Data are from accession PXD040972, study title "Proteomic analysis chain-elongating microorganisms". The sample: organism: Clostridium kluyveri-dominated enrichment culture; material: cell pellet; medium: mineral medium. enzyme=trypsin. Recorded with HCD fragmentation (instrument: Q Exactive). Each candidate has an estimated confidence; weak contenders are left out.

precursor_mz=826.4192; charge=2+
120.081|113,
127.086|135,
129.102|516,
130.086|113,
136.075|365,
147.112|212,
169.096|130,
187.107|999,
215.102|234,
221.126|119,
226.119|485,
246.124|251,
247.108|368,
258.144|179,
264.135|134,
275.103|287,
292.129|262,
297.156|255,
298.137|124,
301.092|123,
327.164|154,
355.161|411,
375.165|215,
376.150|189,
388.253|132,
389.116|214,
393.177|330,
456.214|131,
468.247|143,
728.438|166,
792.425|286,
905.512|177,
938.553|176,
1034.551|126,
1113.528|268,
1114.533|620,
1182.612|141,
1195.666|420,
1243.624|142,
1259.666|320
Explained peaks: 147.112 y1, 388.253 y3, 792.425 y7, 905.512 y8, 1034.551 y9, 1259.666 y11, 292.129 b2, 393.177 b3, 129.102 y1-H2O, 130.086 y1-NH3, 258.144 y2-NH3, 1195.666 y11-CH4SO, 275.103 b2-NH3, 375.165 b3-H2O, 376.150 b3-NH3, 264.135 a2, 327.164 TPQ internal, 355.161 PQE internal, 468.247 PQEI internal, 136.075 Y immonium
What it could be: {"QYTPQEISAM(+15.99)VLQK": "almost certain"}
Mods: oxidation on M10
Formula: C72H118N18O24S
Calculated mass: 1650.8287 Da
Error: -2.9 ppm
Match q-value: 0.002
Measured neutral mass: 1650.824 Da
Order taken from the database: Q1-Y2, P4-Q5, S8-V11, L12-Q13